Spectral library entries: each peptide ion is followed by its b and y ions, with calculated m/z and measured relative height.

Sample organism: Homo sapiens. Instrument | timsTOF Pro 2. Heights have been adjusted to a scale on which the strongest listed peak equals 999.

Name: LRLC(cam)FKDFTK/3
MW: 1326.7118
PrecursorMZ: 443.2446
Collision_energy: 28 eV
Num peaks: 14
248.16 298 y2
272.16 415 b4^2
345.69 818 b5^2
395.23 999 y3
510.26 818 y4
540.79 754 b8^2
543.31 929 b4
591.31 625 b9^2
638.35 637 y5
690.38 432 b5
785.42 491 y6
818.47 467 b6
933.50 210 b7
1181.61 53 b9

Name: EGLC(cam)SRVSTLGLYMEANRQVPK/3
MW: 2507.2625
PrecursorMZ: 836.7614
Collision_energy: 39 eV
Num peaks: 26
244.17 927 y2
406.74 870 y7^2
460.19 913 b4
471.26 704 y8^2
580.79 805 b11^2
618.31 604 y10^2
637.33 812 b12^2
718.86 65 b13^2
741.44 518 y6
759.91 999 y13^2
802.39 65 b7
810.43 496 y14^2
812.47 251 y7
889.42 453 b8
903.48 158 y16^2
941.52 251 y8
981.53 467 y17^2
1072.56 891 y9
1083.53 647 b19^2
1103.55 884 b10
1133.06 345 b20^2
1160.57 216 b11
1161.61 719 y20^2
1235.62 180 y10
1273.66 410 b12
1405.73 280 y12

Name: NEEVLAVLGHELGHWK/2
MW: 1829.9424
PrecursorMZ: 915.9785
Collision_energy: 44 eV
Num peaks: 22
333.19 185 y2
373.14 999 b3
470.25 302 y3
472.20 701 b4
527.27 374 y4
585.29 596 b5
640.36 88 y5
656.32 374 b6
755.39 395 b7
769.40 466 y6
868.48 332 b8
906.46 378 y7
925.50 453 b9
963.48 441 y8
1062.56 294 b10
1076.56 332 y9
1175.63 403 y10
1246.67 285 y11
1359.75 201 y12
1361.71 139 b13
1458.82 201 y13
1498.76 176 b14